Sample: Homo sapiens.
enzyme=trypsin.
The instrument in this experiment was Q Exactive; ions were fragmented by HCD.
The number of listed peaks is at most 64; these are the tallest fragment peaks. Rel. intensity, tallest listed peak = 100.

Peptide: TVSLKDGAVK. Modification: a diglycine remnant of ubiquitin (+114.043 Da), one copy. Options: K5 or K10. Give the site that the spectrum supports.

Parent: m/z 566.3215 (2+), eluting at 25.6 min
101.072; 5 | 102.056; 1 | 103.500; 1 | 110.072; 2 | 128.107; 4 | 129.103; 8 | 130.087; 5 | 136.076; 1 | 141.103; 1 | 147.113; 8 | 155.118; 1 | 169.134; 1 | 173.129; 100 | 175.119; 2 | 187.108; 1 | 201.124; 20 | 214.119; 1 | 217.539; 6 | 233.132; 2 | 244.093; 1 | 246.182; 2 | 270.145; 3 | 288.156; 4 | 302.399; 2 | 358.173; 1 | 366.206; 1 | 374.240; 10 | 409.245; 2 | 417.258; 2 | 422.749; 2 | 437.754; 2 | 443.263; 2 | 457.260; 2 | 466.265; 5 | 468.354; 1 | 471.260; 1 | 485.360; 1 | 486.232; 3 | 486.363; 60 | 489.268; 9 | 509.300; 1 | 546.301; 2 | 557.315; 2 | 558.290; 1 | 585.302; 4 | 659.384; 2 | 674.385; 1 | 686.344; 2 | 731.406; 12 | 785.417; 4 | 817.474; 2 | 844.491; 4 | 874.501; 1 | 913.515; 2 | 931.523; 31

The site that agrees with y1 at 147.113, y4 at 374.240 and y5 at 489.268 is K5 and not K10. The residue carrying it is K5: TVSLK[GG]DGAVK.

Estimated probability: 99%
Ions assigned:
173.129 a2
931.523 y8
201.124 b2
731.406 y6
374.240 y4
489.268 y5
129.103 y1-H2O
147.113 y1
466.265 y8++
130.087 y1-NH3
844.491 y7
288.156 b3
486.232 internal-K[GG]DGA
270.145 b3-H2O
443.263 internal-SLK[GG]
246.182 y2
422.749 y7++
557.315 precursor-H2O++
457.260 y8-H2O++
913.515 y8-H2O
244.093 internal-DGA
187.108 internal-VS
558.290 internal-SLK[GG]D
471.260 y5-H2O
366.206 y6++
358.173 internal-K[GG]D